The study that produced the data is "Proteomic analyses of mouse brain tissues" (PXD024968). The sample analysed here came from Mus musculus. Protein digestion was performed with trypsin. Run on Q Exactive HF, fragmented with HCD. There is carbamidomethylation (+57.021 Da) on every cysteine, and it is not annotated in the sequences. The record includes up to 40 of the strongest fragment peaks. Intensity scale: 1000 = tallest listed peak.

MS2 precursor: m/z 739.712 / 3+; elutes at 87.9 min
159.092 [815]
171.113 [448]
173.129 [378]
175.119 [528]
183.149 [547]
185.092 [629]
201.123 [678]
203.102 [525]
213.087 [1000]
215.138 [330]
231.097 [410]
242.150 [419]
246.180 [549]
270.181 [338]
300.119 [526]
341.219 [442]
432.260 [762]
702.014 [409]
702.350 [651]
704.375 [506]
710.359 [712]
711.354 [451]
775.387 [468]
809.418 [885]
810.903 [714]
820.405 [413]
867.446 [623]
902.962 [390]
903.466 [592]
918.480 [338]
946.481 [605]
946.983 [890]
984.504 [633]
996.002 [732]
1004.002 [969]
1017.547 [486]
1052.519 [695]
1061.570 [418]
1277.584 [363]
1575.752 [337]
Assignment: unknown
Measured neutral mass: 2216.114 Da